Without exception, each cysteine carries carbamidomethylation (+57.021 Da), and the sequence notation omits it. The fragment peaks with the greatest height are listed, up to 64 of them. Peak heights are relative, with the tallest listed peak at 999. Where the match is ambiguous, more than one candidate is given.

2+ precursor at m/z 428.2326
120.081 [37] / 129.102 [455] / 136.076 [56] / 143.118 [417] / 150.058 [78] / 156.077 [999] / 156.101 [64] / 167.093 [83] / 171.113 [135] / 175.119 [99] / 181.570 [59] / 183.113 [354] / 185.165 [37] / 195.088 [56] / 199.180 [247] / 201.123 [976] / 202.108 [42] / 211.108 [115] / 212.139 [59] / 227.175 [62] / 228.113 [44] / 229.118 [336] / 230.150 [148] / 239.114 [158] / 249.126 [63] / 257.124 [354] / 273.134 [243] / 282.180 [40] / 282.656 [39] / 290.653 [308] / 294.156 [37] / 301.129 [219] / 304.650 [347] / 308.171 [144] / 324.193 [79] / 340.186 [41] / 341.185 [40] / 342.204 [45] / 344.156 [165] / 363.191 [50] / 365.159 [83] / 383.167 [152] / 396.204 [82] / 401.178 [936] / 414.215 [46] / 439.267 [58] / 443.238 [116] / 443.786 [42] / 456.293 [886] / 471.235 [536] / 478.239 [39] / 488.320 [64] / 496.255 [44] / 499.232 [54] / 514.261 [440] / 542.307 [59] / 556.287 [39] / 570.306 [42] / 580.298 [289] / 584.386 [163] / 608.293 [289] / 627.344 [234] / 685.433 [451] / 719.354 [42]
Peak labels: 156.077 -> y1, 257.124 -> y2, 344.156 -> y3, 401.178 -> y4, 514.261 -> y5, 627.344 -> y6, 229.118 -> b2, 342.204 -> b3, 239.114 -> y2-H2O, 383.167 -> y4-H2O, 496.255 -> y5-H2O, 211.108 -> b2-H2O, 324.193 -> b3-H2O, 201.123 -> a2, 143.118 -> IG-CO internal, 171.113 -> IG internal, 199.180 -> LI-CO internal, 227.175 -> LI internal
Possible sequences: {"EVLIGSTH": 0.98}
Modified residues: none | Chemical formula: C37H62N10O13 | Theoretical neutral mass: 854.4498 Da | Bond coverage: 6 of 7 | Peptide ends: one end was not made by the enzyme

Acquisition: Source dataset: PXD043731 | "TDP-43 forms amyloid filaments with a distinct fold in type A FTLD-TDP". organism=Homo sapiens. Sarkosyl-insoluble, pronase-treated TDP-43 filaments dissolved in HFIP, reduced, alkylated, chymotrypsin-digested, STAGE-tip fractionated; nanoLC C18 (HSS T3) on Orbitrap Eclipse, DDA HCD MS2. The protein sample was treated with chymotrypsin for digestion. These are HCD spectra acquired on Orbitrap Eclipse.